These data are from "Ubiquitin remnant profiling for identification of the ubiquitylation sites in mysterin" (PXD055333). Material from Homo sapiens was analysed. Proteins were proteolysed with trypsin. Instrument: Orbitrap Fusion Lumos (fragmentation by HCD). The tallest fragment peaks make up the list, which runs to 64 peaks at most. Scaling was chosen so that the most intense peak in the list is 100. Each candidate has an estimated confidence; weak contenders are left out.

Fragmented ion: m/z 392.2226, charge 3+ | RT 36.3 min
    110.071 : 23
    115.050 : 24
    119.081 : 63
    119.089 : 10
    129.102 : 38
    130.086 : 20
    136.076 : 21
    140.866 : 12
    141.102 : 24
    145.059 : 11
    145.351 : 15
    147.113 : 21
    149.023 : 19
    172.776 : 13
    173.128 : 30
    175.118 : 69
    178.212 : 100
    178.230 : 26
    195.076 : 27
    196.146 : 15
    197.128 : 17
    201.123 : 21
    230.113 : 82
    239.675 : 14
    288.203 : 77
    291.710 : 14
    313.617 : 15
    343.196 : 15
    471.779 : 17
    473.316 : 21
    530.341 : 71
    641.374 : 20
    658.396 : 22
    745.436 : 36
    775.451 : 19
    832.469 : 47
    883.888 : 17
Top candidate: TQLSSQK(gg)LR
Chance of being right: 0.99
Modifications: a diglycine remnant of ubiquitin on K7; Theoretical neutral mass: 1173.6466 Da; Error: -0.5 ppm; Protein's organism: Homo sapiens; Observed mass: 1173.646 Da; Order not fixed by the main ion series: T1-Q2
Labelled peaks: 175.118 (y1); 230.113 (b2); 288.203 (y2); 343.196 (b3); 530.341 (y3); 641.374 (y4-17); 658.396 (y4); 745.436 (y5); 832.469 (y6)